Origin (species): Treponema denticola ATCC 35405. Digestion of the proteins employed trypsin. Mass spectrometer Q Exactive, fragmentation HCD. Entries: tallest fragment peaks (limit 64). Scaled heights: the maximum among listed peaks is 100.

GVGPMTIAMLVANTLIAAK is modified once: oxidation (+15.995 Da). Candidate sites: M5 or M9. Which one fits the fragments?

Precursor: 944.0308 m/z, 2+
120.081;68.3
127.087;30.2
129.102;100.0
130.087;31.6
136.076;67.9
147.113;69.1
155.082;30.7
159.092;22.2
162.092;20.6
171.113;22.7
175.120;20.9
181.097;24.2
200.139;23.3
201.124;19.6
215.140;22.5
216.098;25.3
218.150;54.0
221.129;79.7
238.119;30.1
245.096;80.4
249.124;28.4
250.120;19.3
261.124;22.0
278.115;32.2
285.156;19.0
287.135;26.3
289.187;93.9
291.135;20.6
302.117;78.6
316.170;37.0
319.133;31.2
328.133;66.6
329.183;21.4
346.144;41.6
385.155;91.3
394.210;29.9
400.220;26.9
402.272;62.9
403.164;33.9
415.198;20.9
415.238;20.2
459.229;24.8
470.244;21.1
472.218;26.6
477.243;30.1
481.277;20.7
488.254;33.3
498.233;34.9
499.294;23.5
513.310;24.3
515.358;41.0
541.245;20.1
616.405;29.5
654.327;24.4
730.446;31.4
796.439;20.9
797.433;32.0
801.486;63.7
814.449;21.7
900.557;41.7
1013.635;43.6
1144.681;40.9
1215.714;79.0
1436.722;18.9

There is a fit between y11 at 1144.681 and y12 at 1215.714 and M5, and none between y11 at 1144.681 and y12 at 1215.714 and M9. The position is M5, as in GVGPM(+15.99)TIAMLVANTLIAAK.

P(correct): 99%
Fragment assignments:
129.102	a2
289.187	y3
1215.714	y12
302.117	internal GPM(+15.99)
147.113	y1
328.133	internal PM(+15.99)T-H2O
801.486	y8
402.272	y4
218.150	y2
1013.635	y10
900.557	y9
346.144	internal PM(+15.99)T
515.358	y5
1144.681	y11
316.170	internal IAM
403.164	internal GPM(+15.99)T
130.087	y1-NH3
730.446	y7
394.210	b5-CH4SO
616.405	y6
400.220	internal ANTL
287.135	internal ANT
459.229	internal PM(+15.99)TI
654.327	b7-H2O
200.139	y2-H2O
329.183	internal NTL
415.238	internal AMLV
541.245	b6-H2O
201.124	y2-NH3
285.156	internal VAN